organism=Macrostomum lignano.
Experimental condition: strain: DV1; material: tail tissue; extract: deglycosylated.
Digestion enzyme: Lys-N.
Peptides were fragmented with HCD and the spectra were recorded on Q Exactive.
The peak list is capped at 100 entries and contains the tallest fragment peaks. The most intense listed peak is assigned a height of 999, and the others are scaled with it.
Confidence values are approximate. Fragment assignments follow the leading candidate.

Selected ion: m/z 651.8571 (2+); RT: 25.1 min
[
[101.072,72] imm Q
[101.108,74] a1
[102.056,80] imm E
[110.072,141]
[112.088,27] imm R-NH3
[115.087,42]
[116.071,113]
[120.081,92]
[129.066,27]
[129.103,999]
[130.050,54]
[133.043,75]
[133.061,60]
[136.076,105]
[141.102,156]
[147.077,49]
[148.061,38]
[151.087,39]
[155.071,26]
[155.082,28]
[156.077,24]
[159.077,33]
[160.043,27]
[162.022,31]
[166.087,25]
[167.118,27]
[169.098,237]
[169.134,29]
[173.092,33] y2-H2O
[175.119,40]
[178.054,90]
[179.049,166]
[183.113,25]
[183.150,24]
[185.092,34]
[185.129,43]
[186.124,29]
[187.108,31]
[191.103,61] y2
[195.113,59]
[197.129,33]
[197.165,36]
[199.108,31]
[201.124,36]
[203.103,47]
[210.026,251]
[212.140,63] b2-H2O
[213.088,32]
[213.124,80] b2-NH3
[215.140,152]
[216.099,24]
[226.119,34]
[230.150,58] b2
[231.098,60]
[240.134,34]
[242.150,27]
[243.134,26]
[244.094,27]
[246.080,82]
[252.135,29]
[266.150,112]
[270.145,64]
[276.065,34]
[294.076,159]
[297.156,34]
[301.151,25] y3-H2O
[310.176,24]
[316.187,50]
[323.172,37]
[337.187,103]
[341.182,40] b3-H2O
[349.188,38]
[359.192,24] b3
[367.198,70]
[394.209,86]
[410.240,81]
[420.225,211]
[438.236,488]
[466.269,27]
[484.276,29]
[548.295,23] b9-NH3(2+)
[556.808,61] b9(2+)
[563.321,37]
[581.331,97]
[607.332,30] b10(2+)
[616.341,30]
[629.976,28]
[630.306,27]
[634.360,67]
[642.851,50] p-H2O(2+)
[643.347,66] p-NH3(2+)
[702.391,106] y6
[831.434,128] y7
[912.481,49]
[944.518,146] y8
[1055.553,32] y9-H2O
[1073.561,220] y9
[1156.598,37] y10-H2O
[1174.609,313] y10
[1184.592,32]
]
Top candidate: KTELENRLQTA
Confidence: 99%
Could also be: nothing close
Modifications: none
Chemical formula: C54H95N17O20
Monoisotopic mass: 1301.6939 Da
Precursor mass error: +4.4 ppm
Cleavages seen: 7 of 10
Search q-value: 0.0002
Precursor neutral mass: 1301.700 Da